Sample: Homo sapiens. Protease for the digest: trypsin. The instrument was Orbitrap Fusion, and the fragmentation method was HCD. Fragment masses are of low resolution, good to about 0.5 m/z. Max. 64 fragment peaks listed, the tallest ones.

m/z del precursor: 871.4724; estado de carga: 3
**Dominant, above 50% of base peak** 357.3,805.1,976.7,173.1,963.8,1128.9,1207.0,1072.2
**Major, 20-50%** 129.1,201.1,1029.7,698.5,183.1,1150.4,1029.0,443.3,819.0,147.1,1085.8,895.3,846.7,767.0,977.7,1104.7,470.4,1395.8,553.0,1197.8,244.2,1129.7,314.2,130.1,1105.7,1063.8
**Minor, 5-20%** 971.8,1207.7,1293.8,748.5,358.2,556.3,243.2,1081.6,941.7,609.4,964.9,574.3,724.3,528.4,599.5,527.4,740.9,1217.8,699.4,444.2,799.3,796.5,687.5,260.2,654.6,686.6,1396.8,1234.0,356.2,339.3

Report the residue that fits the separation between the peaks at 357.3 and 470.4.
The gap amounts to 113.1; the matching residue is leucine or isoleucine (L/I) at residue mass 113.1.

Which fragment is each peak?
147.1	y1 +K
260.2	y2 +L
357.3	y3 +P
470.4	y4 +I
599.5	y5 +E
976.7	y8 +FTE
1104.7	y9 +K
553.0	y9^2+
1217.8	y10 +I
609.4	y10^2+
895.3	y15^2+
963.8	y16^2+ +H
1029.0	y17^2+ +M
686.6	y17^3+
1085.8	y18^2+ +I
724.3	y18^3+
1150.4	y19^2+ +E
1207.0	y20^2+ +L
805.1	y20^3+
201.1	b2 +SI
314.2	b3 +L
443.3	b4 +E
556.3	b5 +I
687.5	b6 +M
1081.6	b9 +HKE
1395.8	b12 +AQD
698.5	b12^2+
819.0	b14^2+ +IK
1072.2	b18^2+
1128.9	b19^2+ +I
1234.0	b21^2+ +PL
129.1	y1-H2O
243.2	y2-NH3
339.3	y3-H2O
1197.8	y20-H2O^2+
183.1	b2-H2O
173.1	a2
528.4	a5
358.2	y3 M+1
444.2	b4 M+1
977.7	y8 M+1
1105.7	y9 M+1
1396.8	b12 M+1

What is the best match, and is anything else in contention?
1) SILEIMHKEAQDIKFTEEIPLK	99%

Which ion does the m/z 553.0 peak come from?
At m/z 553.0: y9^2+, corresponding to the last 9 residues (KFTEEIPLK), charge 2+.